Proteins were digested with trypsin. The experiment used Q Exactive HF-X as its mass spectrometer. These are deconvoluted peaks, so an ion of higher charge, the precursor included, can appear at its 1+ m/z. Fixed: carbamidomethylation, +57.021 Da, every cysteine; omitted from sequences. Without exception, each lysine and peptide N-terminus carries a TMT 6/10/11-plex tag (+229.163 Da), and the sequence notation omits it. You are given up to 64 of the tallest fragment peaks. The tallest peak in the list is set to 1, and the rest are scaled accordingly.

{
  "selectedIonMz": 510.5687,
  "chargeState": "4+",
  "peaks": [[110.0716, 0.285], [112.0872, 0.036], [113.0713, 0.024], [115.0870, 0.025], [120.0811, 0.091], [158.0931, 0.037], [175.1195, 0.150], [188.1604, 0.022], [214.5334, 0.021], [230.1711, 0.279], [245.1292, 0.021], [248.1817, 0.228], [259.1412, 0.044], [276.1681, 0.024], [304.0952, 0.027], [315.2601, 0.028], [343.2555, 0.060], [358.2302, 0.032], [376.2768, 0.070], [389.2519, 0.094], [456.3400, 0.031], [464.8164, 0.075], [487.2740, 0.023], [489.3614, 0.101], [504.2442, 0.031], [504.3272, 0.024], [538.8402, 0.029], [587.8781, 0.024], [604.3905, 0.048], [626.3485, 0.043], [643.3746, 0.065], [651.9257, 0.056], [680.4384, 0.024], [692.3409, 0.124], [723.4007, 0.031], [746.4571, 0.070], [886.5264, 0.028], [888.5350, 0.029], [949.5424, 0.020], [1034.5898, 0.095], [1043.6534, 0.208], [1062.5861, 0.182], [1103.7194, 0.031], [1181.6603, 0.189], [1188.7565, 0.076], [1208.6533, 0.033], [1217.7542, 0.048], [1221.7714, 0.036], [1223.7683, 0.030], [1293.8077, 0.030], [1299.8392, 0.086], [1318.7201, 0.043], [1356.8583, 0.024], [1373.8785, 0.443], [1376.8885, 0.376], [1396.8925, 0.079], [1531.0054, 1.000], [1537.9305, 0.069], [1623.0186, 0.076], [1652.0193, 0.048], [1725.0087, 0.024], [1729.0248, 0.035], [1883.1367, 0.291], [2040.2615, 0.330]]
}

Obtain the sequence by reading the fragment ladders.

The precursor at m/z 510.5687 with charge 4+ has a neutral mass of 2038.246 Da.

y ladder as read from the C-terminus, with water plus a proton (19.018) as the base:
y1 175.1195: +156.1017 = R
y2 276.1681: +101.0486 = T
y3 389.2519: +113.0838 = L/I
y(n) 746.4571: +357.2052 = an unassigned stretch
y(n) 1103.7194: +357.2623 = K(+229.16)
y(n) 1299.8392: +196.1198 = maybe P + V; order not shown
y(n) 1396.8925: +97.0533 = P
From the last y ion to the intact peptide (MH+): 642.36 = an unassigned stretch

Reading the b ions from the N-terminus, with a proton (1.007) as the start:
b1 358.2302: +357.2229 = Q with the terminal +229.16
b2 487.2740: +129.0438 = E
b3 643.3746: +156.1006 = R
b(n) 1293.8077: +650.4331 = an unassigned stretch
b(n) 1537.9305: +244.1228 = maybe F + P, or L/I + M; order not shown

The complement of y 389.2519 lies 113.08 from b 1537.9305: L/I

What the steps support is QERP<196.1198>K<244.1228>LLTR; they leave the rest open. I and L are not distinguished.

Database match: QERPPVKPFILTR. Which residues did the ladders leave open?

PV weighs 196.121, for the gap of 196.1198.
PF weighs 244.121, for the gap of 244.1228.
Peptide mass: 2038.246 Da (calculated).

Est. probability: 99%
Ion assignments:
112.0872  R-NH3 immonium
120.0811  F immonium
158.0931  y(1)-NH3
175.1195  y(1)
230.1711  whole tag
259.1412  y(2)-NH3
276.1681  y(2)
358.2302  b(1)
389.2519  y(3)
487.2740  b(2)
626.3485  b(3)-NH3
643.3746  b(3)
723.4007  b(4)-NH3
746.4571  y(6)
1103.7194  y(7)
1293.8077  b(7)
1299.8392  y(9)
1396.8925  y(10)
1537.9305  b(9)